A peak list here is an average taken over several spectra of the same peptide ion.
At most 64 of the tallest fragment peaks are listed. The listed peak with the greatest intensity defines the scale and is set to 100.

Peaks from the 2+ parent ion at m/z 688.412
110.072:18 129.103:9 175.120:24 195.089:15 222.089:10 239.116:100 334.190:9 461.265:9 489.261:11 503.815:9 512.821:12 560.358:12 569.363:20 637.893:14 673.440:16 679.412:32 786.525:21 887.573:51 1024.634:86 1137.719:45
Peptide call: THLHTLSLVAKR [firm, 99%]
Modified residues: none | Chemical formula: C61H106N20O16 | Calculated monoisotopic mass: 1374.8096 Da | Matched intensity: 93% | Protein: Nitrogen regulatory protein (ptsN, P69829) | Taxon: Escherichia coli
Marked peaks:
  175.120 y1 +R
  673.440 y6
  786.525 y7 +L
  887.573 y8 +T
  1024.634 y9 +H
  512.821 y9^2+
  1137.719 y10 +L
  569.363 y10^2+
  637.893 y11^2+ +H
  239.116 b2 +TH
  489.261 b4 +LH
  503.815 y9-H2O^2+
  560.358 y10-H2O^2+
  334.190 b3-H2O
  461.265 a4
  679.412 parent-H2O^2+
  110.072 H immonium

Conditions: The biological material was derived from Escherichia coli. Fragmented by HCD.